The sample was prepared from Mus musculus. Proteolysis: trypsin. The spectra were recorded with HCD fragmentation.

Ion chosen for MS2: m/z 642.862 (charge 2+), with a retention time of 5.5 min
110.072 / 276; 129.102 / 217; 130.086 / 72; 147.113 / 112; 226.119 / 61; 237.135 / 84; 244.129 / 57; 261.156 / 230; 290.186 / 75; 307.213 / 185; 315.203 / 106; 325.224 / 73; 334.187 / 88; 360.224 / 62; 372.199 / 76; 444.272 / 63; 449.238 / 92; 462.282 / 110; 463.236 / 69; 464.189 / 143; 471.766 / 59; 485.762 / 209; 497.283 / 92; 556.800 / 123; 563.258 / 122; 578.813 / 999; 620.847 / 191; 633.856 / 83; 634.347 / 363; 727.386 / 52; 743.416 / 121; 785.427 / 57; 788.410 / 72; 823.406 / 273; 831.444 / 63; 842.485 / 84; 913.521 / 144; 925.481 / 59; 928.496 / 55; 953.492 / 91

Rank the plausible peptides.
{"TNRAVANSRPAK": "99%"}

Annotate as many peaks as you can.
precursor-NH3 2+ at 634.347 | y1-H2O at 129.102 | b9 2+ at 485.762 | y9 at 913.521 | y7 at 743.416 | y1 at 147.113 | y3 at 315.203 | b9-NH3 at 953.492 | y8 at 842.485 | precursor-H2O 2+ at 633.856 | b3 at 372.199 | y1-NH3 at 130.086 | b7 at 727.386

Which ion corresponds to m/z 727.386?
m/z 727.386: b7, the first 7 residues (TNRAVAN), charge 1+.

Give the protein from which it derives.
Vinculin (Vcl, Q64727), residues 477 to 488.

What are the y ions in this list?
y1, y3, y7, y8 and y9.